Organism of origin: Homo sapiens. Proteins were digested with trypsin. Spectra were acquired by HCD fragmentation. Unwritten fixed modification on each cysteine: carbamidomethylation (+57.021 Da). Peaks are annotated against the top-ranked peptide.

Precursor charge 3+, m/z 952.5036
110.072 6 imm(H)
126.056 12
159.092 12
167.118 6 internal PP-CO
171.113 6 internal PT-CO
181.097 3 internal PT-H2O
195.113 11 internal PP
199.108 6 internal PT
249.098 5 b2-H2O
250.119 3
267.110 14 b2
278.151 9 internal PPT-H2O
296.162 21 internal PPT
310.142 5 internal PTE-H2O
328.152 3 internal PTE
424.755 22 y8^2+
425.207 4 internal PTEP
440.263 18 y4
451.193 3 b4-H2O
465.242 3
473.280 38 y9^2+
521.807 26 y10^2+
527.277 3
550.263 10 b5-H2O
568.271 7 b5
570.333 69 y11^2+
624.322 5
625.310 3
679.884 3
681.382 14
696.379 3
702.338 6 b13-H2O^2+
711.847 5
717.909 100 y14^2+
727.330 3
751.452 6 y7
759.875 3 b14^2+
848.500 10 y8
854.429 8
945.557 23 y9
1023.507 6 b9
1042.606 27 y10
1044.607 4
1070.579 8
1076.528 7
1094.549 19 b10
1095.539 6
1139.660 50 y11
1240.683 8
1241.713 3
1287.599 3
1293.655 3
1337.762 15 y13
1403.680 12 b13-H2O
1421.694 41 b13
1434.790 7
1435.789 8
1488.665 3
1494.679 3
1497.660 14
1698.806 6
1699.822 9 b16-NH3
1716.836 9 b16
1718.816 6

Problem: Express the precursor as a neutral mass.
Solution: With 1.00728 as the proton mass, (m/z − 1.00728) × 3 = 2854.489 Da.

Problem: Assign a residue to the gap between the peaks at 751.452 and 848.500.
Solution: It works out to 97.048, which fits proline (P) (residue mass 97.053).

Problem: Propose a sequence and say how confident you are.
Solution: EHTTVKPTEAPTEPPTPPPPPTIPPAR 99%

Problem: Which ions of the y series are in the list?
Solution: y4, y7, y8, y9, y10, y11, y13 and y14.

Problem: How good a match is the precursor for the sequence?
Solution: Since the calculated m/z is 952.5028, the error works out to +0.9 ppm.

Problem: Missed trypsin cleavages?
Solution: None were missed.